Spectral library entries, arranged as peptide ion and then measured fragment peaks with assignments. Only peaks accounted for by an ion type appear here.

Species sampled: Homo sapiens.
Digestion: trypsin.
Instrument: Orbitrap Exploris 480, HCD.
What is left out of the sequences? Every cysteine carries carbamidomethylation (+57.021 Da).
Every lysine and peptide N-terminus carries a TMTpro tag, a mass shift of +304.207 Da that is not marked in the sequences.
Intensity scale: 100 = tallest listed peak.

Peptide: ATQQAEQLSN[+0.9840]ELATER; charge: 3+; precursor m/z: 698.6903
155.08	6 int(AT-H2O)
158.09	4 y1-NH3+
173.09	7 int(AT)
175.12	29 y1+
183.08	3 int(AE-H2O)
200.10	4 int(QA)
201.09	14 int(AE)
214.15	5 int(QL-CO)
217.08	3 int(N[+0.9840]E-CO)
230.11	4 y4-NH3++
240.10	24 int(EQ-H2O)
242.15	3 int(QL)
245.08	3 int(N[+0.9840]E)
257.12	3 int(QQ)
258.11	7 int(EQ)
287.13	2 y2-NH3+
304.16	4 y2+
305.21	10 whole tag
311.13	3 int(QAE-H2O)
329.14	6 int(QAE)
332.11	4 int(SN[+0.9840]E)
348.26	4 a1+
376.25	40 b1+
388.18	4 y3-NH3+
405.21	10 y3+
445.19	3 int(LSN[+0.9840]E)
459.22	3 y4-NH3+
459.29	16 b2-H2O+
476.24	13 y4+
477.30	37 b2+
577.36	8 a3+
587.35	7 b3-H2O+
589.33	29 y5+
605.36	64 b3+
700.36	5 y6-H2O+
705.42	7 a4+
716.39	4 b4-NH3+
718.37	56 y6+
733.41	44 b4+
776.46	4 a5+
804.45	33 b5+
815.39	4 y7-H2O+
816.37	4 y7-NH3+
833.40	42 y7+
902.42	7 y8-H2O+
903.41	4 y8-NH3+
920.43	100 y8+
933.49	28 b6+
1015.50	3 y9-H2O+
1033.51	30 y9+
1061.55	10 b7+
1143.56	4 y10-H2O+
1144.55	10 y10-NH3+
1161.57	12 y10+
1272.60	3 y11-H2O+
1290.62	8 y11+
1361.65	3 y12+
Confidence: 99%